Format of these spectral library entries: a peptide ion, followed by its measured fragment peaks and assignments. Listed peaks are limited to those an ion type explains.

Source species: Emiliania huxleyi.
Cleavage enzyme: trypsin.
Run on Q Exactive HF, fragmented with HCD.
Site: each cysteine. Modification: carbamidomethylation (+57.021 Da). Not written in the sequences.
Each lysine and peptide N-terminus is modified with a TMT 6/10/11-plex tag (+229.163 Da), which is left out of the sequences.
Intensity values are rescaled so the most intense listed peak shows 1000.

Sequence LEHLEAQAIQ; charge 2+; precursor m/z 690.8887
922.520,93 (b6)
851.483,136 (b5)
722.440,162 (b4)
694.446,49 (a4)
609.356,1000 (b3)
581.361,171 (a3)
561.312,48 (b8²⁺)
525.793,214 (b7²⁺)
516.788,51 (b7-H2O²⁺)
472.297,609 (b2)
461.763,655 (b6²⁺)
452.758,59 (b6-H2O²⁺)
444.302,73 (a2)
426.245,965 (b5²⁺)
417.239,32 (b5-H2O²⁺)
343.254,182 (b1)
315.259,90 (a1)
314.171,54 (y3-NH3)
271.140,60 (internal AQA)
260.161,88 (y2)
243.134,109 (y2-NH3)
230.170,923 (cleaved tag)
201.087,47 (internal EA)
200.103,160 (internal AQ)
183.077,106 (internal EA-H2O)
147.077,431 (y1)
110.072,235 (imm H)
102.055,33 (imm E)
101.071,65 (imm Q)
Assignment confidence: 99%

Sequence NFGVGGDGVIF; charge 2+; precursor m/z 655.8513
933.464,400 (b8)
876.442,225 (b7)
761.413,39 (b6)
704.394,108 (b5)
647.372,405 (b4)
619.377,184 (a4)
548.304,602 (b3)
491.282,151 (b2)
463.287,71 (a2)
344.214,261 (b1)
316.218,49 (a1)
287.099,132 (internal GGDG)
279.171,318 (y2)
230.171,1000 (cleaved tag)
230.078,215 (internal GGD)
166.087,290 (y1)
120.081,703 (imm F)
Assignment confidence: 99%